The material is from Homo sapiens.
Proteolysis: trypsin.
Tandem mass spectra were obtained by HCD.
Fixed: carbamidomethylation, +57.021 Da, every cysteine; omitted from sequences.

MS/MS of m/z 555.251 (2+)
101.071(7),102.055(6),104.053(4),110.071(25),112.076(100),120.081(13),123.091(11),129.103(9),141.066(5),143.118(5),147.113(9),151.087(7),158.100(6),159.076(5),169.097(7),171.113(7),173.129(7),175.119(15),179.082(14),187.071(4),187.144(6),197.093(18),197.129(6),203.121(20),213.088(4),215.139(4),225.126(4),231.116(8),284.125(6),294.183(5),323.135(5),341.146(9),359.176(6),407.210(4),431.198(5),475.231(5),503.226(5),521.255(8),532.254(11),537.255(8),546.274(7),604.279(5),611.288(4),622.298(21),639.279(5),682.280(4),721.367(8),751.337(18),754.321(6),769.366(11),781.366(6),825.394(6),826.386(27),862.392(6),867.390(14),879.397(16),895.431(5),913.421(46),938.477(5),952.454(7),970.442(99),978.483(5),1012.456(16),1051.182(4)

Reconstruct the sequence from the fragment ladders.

A neutral mass of 1108.487 Da follows from the precursor at m/z 555.251 with charge 2+.

Starting from water plus a proton (19.018), the y series reads from the C-terminus:
y1 175.119: +156.101 = R
y3 407.210: +232.091 = a gap consistent with M + T
y4 521.255: +114.045 = N
y5 622.298: +101.043 = T
y6 769.366: +147.068 = F
y7 826.386: +57.020 = G
y8 913.421: +87.035 = S
y9 970.442: +57.021 = G
Step from the final y ion to the whole peptide (MH+): 139.05 = P with the terminal +42.01

b series, N-terminal end first, starting from the mass of a proton (1.007):
b? 197.093: +196.086 = an unassigned stretch
b? 284.125: +87.032 = S
b? 341.146: +57.021 = G

Reading, N- to C-terminus: [+42.0106]-PGSGFTN<gap 232.091>R (unresolved stretches are given as masses).

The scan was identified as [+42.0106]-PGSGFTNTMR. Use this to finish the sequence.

232.091: TM, 232.088 by calculation
Calculated mass 1108.497 Da; observed 1108.487 Da.

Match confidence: high, 90%
Fragment matches:
- 104.053: M immonium
- 112.076: a1
- 120.081: F immonium
- 169.097: a2
- 175.119: y1
- 179.082: b2-H2O
- 197.093: b2
- 284.125: b3
- 323.135: b4-H2O
- 341.146: b4
- 407.210: y3
- 521.255: y4
- 622.298: y5
- 769.366: y6
- 826.386: y7
- 913.421: y8
- 970.442: y9